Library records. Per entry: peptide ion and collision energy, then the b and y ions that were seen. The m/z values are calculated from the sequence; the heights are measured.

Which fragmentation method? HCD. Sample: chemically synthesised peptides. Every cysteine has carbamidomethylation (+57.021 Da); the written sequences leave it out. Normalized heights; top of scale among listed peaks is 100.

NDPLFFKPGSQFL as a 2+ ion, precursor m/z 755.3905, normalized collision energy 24
132.102 -> I=1 = y1; 230.077 -> I=11 = b2; 279.170 -> I=11 = y2; 327.130 -> I=10 = b3; 407.229 -> I=1 = y3; 440.214 -> I=12 = b4; 480.253 -> I=1 = b8(2+); 494.261 -> I=1 = y4; 535.787 -> I=1 = y9(2+); 587.282 -> I=18 = b5;
616.309 -> I=3 = b11(2+); 640.856 -> I=100 = y11(2+); 648.335 -> I=20 = y6; 689.843 -> I=5 = b12(2+); 698.369 -> I=3 = y12(2+); 734.351 -> I=12 = b6; 776.430 -> I=16 = y7; 862.446 -> I=2 = b7; 923.499 -> I=31 = y8; 1016.520 -> I=1 = b9;
1070.567 -> I=28 = y9; 1103.552 -> I=2 = b10; 1183.651 -> I=5 = y10; 1231.611 -> I=6 = b11; 1280.704 -> I=13 = y11

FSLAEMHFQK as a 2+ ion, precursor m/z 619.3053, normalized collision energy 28
147.113 -> I=21 = y1; 235.108 -> I=51 = b2; 275.171 -> I=11 = y2; 345.673 -> I=1 = y5(2+); 348.192 -> I=16 = b3; 410.195 -> I=5 = y6(2+); 419.229 -> I=10 = b4; 422.240 -> I=27 = y3; 445.713 -> I=19 = y7(2+); 502.255 -> I=77 = y8(2+);
545.771 -> I=57 = y9(2+); 548.271 -> I=5 = b5; 559.299 -> I=29 = y4; 679.312 -> I=2 = b6; 690.339 -> I=37 = y5; 816.371 -> I=11 = b7; 819.382 -> I=61 = y6; 890.419 -> I=100 = y7; 963.439 -> I=9 = b8; 1003.503 -> I=49 = y8;
1090.535 -> I=24 = y9; 1091.498 -> I=21 = b9

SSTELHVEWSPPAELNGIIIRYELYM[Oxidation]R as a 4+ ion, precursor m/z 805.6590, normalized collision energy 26
175.071 -> I=2 = b2; 175.119 -> I=5 = y1; 243.112 -> I=1 = y3(2+); 518.246 -> I=1 = b5; 535.251 -> I=2 = b9(2+); 578.767 -> I=4 = b10(2+); 580.300 -> I=2 = y8(2+); 598.302 -> I=1 = y4; 627.293 -> I=5 = b11(2+); 636.842 -> I=1 = y9(2+);
655.305 -> I=5 = b6; 656.352 -> I=6 = y16(3+); 675.820 -> I=2 = b12(2+); 688.703 -> I=100 = y17(3+); 693.384 -> I=1 = y10(2+); 717.714 -> I=2 = y18(3+); 721.895 -> I=4 = y11(2+); 754.373 -> I=7 = b7; 775.860 -> I=1 = b14(2+); 777.409 -> I=2 = b21(3+);
778.916 -> I=10 = y12(2+); 832.402 -> I=1 = b15(2+); 835.458 -> I=5 = y13(2+); 883.416 -> I=7 = b8; 899.980 -> I=5 = y14(2+); 901.464 -> I=2 = y22(3+); 935.498 -> I=6 = y15(2+); 984.025 -> I=31 = y16(2+); 1032.551 -> I=14 = y17(2+); 1069.495 -> I=6 = b9;
1156.527 -> I=20 = b10

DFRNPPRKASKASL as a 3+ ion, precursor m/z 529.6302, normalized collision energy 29
132.102 -> I=17 = y1; 219.134 -> I=71 = y2; 290.171 -> I=7 = y3; 442.230 -> I=11 = b7(2+); 479.296 -> I=3 = y9(2+); 527.822 -> I=15 = y10(2+); 576.335 -> I=4 = y6; 584.844 -> I=8 = y11(2+); 649.360 -> I=62 = b11(2+); 684.878 -> I=100 = b12(2+);
728.394 -> I=6 = b13(2+)

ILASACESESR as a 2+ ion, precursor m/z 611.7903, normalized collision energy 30
175.119 -> I=85 = y1; 227.175 -> I=81 = b2; 262.151 -> I=13 = y2; 298.213 -> I=20 = b3; 419.672 -> I=5 = y7(2+); 478.226 -> I=16 = y4; 498.706 -> I=23 = y9(2+); 555.248 -> I=17 = y10(2+); 607.268 -> I=22 = y5; 767.299 -> I=30 = y6;
838.336 -> I=28 = y7; 925.368 -> I=48 = y8; 996.405 -> I=100 = y9; 1109.489 -> I=11 = y10

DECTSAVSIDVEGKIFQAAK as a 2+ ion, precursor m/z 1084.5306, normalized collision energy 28
147.113 -> I=20 = y1; 218.150 -> I=23 = y2; 245.077 -> I=13 = b2; 289.187 -> I=29 = y3; 405.107 -> I=39 = b3; 417.246 -> I=20 = y4; 506.155 -> I=22 = b4; 564.314 -> I=34 = y5; 664.224 -> I=65 = b6; 677.398 -> I=21 = y6;
703.388 -> I=16 = y13(2+); 752.922 -> I=14 = y14(2+); 763.293 -> I=86 = b7; 788.441 -> I=31 = y15(2+); 831.957 -> I=46 = y16(2+); 850.325 -> I=31 = b8; 862.515 -> I=57 = y8; 882.481 -> I=21 = y17(2+); 962.496 -> I=62 = y18(2+); 991.557 -> I=57 = y9;
1011.478 -> I=31 = b19(2+); 1027.017 -> I=46 = y19(2+); 1090.625 -> I=42 = y10; 1205.652 -> I=99 = y11; 1318.737 -> I=53 = y12; 1405.769 -> I=100 = y13; 1504.837 -> I=39 = y14

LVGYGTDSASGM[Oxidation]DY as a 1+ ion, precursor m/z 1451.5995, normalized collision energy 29
213.160 -> I=13 = b2; 270.181 -> I=16 = b3; 297.108 -> I=9 = y2; 433.245 -> I=7 = b4; 444.144 -> I=34 = y3; 490.266 -> I=8 = b5; 501.165 -> I=33 = y4; 588.197 -> I=80 = y5; 591.314 -> I=14 = b6; 659.234 -> I=48 = y6;
706.341 -> I=36 = b7; 746.266 -> I=61 = y7; 793.373 -> I=26 = b8; 861.293 -> I=33 = y8; 864.410 -> I=39 = b9; 951.442 -> I=29 = b10; 962.341 -> I=16 = y9; 1008.463 -> I=19 = b11; 1019.362 -> I=62 = y10; 1155.499 -> I=12 = b12;
1182.426 -> I=21 = y11; 1239.447 -> I=100 = y12; 1270.526 -> I=21 = b13; 1338.515 -> I=10 = y13

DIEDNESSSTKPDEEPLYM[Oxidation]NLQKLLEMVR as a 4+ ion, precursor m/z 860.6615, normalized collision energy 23
175.119 -> I=2 = y1; 229.118 -> I=59 = b2; 358.161 -> I=15 = b3; 405.228 -> I=1 = y3; 473.188 -> I=7 = b4; 534.270 -> I=2 = y4; 587.231 -> I=4 = b5; 588.656 -> I=15 = y14(3+); 603.760 -> I=1 = b11(2+); 647.354 -> I=2 = y5;
695.881 -> I=1 = y11(2+); 716.273 -> I=9 = b6; 745.378 -> I=12 = y18(3+); 760.439 -> I=2 = y6; 777.413 -> I=3 = y12(2+); 788.076 -> I=5 = y19(3+); 803.305 -> I=2 = b7; 821.759 -> I=3 = y20(3+); 833.955 -> I=2 = y13(2+); 838.842 -> I=4 = b15(2+);
850.770 -> I=8 = y21(3+); 879.780 -> I=12 = y22(3+); 882.481 -> I=27 = y14(2+); 908.791 -> I=33 = y23(3+); 947.002 -> I=2 = y15(2+); 951.805 -> I=12 = y24(3+); 989.819 -> I=17 = y25(3+); 1011.524 -> I=2 = y16(2+); 1028.162 -> I=39 = y26(3+); 1071.176 -> I=100 = y27(3+);
1117.563 -> I=10 = y18(2+)

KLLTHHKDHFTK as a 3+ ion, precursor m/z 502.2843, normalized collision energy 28
147.113 -> I=12 = y1; 429.769 -> I=20 = b7(2+); 456.738 -> I=24 = y7(2+); 532.288 -> I=19 = y4; 575.791 -> I=16 = y9(2+); 632.333 -> I=66 = y10(2+); 647.315 -> I=22 = y5; 679.870 -> I=23 = b11(2+); 688.875 -> I=100 = y11(2+); 730.436 -> I=14 = b6;
775.410 -> I=15 = y6; 912.469 -> I=14 = y7

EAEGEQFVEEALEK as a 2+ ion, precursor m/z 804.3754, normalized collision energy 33
147.113 -> I=28 = y1; 201.087 -> I=56 = b2; 276.155 -> I=33 = y2; 330.130 -> I=34 = b3; 387.151 -> I=12 = b4; 389.239 -> I=41 = y3; 409.219 -> I=2 = y7(2+); 460.277 -> I=53 = y4; 516.194 -> I=9 = b5; 546.782 -> I=2 = y9(2+);
589.319 -> I=48 = y5; 644.252 -> I=6 = b6; 704.336 -> I=8 = y12(2+); 718.362 -> I=99 = y6; 739.854 -> I=1 = y13(2+); 791.321 -> I=6 = b7; 817.430 -> I=100 = y7; 890.389 -> I=8 = b8; 964.499 -> I=95 = y8; 1019.432 -> I=4 = b9;
1092.557 -> I=52 = y9; 1221.600 -> I=14 = y10; 1278.621 -> I=46 = y11; 1407.664 -> I=11 = y12; 1478.701 -> I=1 = y13

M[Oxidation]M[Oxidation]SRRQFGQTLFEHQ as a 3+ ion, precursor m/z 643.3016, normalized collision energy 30
147.076 -> I=100 = y1; 284.135 -> I=62 = y2; 295.078 -> I=2 = b2; 347.660 -> I=3 = b5(2+); 411.689 -> I=1 = b6(2+); 413.178 -> I=9 = y3; 513.734 -> I=1 = b8(2+); 560.246 -> I=5 = y4; 628.287 -> I=12 = b10(2+); 673.330 -> I=4 = y5;
684.829 -> I=15 = b11(2+); 695.847 -> I=2 = y11(2+); 758.363 -> I=17 = b12(2+); 774.378 -> I=5 = y6; 822.885 -> I=99 = b13(2+); 891.414 -> I=32 = b14(2+); 959.458 -> I=2 = y8